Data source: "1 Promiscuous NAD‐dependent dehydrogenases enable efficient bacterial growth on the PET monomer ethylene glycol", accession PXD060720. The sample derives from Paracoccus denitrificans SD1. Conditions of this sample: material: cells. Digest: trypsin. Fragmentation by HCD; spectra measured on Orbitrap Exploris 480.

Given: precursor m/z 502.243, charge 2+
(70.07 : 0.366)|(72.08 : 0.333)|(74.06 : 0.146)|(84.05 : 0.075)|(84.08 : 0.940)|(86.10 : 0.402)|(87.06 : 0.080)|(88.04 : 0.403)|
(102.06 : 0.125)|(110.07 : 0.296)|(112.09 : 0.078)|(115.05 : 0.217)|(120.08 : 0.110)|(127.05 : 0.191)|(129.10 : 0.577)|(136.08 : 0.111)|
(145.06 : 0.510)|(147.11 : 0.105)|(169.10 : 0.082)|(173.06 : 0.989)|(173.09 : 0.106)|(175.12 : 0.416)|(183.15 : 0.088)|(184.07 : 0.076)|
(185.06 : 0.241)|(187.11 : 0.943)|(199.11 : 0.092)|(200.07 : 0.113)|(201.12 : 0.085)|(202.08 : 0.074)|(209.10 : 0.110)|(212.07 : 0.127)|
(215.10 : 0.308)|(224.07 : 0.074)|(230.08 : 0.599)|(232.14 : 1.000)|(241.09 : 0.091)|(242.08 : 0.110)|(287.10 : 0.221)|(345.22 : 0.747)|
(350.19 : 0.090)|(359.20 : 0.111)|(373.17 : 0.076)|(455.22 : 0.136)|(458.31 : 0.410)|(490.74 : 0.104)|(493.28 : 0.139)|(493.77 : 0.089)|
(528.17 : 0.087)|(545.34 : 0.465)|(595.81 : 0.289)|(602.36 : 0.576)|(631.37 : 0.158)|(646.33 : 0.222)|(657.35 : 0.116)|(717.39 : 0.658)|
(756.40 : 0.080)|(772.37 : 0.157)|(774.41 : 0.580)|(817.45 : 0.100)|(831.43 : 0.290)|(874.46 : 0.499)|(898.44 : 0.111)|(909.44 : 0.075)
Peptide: DGGGN(+0.98)GSIIGR (almost certain, 99%)
Molecular formula: C39H66N14O17; Calculated monoisotopic mass: 1002.4730 Da; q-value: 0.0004; Protein's organism: Paracoccus denitrificans; Precursor neutral mass: 1002.471 Da
Labelled peaks:
m/z 175.12: y1
m/z 232.14: y2
m/z 345.22: y3
m/z 458.31: y4
m/z 545.34: y5
m/z 602.36: y6
m/z 717.39: y7
m/z 359.20: y7^2
m/z 774.41: y8
m/z 831.43: y9
m/z 173.06: b2
m/z 230.08: b3
m/z 287.10: b4
m/z 350.19: y7-H2O^2
m/z 756.40: y8-H2O
m/z 212.07: b3-H2O
m/z 528.17: b7-H2O
m/z 88.04: a1
m/z 145.06: a2
m/z 202.08: a3
m/z 87.06: int GG-CO
m/z 115.05: int GG
m/z 201.12: int SI
m/z 373.17: int N(+0.98)GSI
m/z 86.10: imm(L/I)
m/z 112.09: imm(R-NH3)